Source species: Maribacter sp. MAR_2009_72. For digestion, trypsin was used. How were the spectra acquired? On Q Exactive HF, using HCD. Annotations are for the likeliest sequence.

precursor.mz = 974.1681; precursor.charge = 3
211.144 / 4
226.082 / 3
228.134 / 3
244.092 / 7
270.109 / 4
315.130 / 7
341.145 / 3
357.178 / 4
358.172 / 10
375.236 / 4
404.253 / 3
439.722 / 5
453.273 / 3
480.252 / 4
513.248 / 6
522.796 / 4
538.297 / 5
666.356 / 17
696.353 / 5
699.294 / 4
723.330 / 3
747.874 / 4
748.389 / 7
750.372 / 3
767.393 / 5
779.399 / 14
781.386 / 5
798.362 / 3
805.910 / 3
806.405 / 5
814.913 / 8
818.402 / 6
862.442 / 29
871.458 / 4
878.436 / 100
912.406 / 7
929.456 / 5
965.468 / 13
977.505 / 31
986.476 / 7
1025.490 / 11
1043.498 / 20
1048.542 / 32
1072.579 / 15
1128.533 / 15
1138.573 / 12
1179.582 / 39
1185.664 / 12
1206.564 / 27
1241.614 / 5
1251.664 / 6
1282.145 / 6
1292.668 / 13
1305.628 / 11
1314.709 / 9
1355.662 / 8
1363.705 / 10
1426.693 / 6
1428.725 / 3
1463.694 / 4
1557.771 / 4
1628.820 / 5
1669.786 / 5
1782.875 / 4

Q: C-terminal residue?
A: R, that is, arginine.

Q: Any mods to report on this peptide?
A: No, none to report.

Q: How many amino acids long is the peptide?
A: Residue count: 25.

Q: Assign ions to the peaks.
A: 211.144: internal PI | 226.082: internal EN-18 | 228.134: internal LN | 244.092: internal EN | 315.130: internal NEA | 341.145: internal PDQ | 357.178: internal LEN | 375.236: y3 | 439.722: y7(2+) | 453.273: internal PILE | 480.252: b8(2+) | 538.297: y4 | 666.356: y5 | 696.353: internal PILENE | 779.399: b13(2+) | 781.386: y6 | 805.910: b14-18(2+) | 806.405: b14-17(2+) | 814.913: b14(2+) | 862.442: b7 | 871.458: b15(2+) | 878.436: y7 | 977.505: y8 | 1048.542: y9 | 1072.579: b9 | 1179.582: y10 | 1185.664: b10 | 1292.668: y11 | 1314.709: b11 | 1363.705: y12 | 1628.820: b14

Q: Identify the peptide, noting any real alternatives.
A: TFRETLNPILENEAIMAVPDQYSIR
Match confidence: 99%
Alternatives: n/a
Probable co-eluting peptide: DVGPDGTVYGGPMYYLSR [z=2] - 929.456: y7 | 986.476: y8 | 1043.498: y9 | 1206.564: y10 | 1305.628: y11 | 1463.694: y13